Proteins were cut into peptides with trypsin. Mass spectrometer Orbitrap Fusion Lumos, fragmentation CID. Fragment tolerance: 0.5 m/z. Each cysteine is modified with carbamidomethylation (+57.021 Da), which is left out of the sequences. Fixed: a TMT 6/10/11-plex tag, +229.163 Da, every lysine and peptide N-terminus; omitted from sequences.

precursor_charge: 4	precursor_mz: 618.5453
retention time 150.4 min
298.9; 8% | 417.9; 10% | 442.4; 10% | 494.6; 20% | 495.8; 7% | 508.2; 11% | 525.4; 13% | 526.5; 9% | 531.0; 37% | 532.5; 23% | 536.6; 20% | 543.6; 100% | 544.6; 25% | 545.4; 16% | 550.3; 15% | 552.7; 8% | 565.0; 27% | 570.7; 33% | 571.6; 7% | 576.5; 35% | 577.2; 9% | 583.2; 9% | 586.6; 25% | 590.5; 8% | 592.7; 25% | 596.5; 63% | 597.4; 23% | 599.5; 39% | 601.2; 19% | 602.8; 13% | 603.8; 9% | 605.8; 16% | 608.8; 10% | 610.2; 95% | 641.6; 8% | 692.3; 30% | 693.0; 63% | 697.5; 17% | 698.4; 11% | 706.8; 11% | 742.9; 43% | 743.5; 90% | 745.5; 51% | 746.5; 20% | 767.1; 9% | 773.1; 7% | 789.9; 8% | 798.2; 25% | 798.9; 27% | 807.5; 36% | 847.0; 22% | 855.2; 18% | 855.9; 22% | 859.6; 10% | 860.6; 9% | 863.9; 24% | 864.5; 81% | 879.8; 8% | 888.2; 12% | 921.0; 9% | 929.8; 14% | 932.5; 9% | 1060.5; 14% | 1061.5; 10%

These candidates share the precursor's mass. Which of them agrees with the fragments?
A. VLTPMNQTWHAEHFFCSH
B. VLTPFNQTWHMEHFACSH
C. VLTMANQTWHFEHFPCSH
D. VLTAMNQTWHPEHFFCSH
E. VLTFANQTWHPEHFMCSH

D - VLTAMNQTWHPEHFFCSH.

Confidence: 0.99
Explained peaks:
550.3,y4
417.9,y6^2 +HF
1060.5,y8 +PE
531.0,y8^2
599.5,y9^2 +H
692.3,y10^2 +W
742.9,y11^2 +T
863.9,y13^2 +NQ
576.5,y13^3
929.8,y14^2 +M
442.4,b2 +VL
543.6,b3 +T
745.5,b5 +AM
859.6,b6 +N
706.8,b10^2
888.2,b13^2 +PEH
641.6,b14^3 +F
525.4,b3-H2O
596.5,b4-H2O
697.5,y5 or b10-H2O^2
544.6,b3 M+1
597.4,b4-H2O M+1
746.5,b5 M+1
1061.5,y8 M+1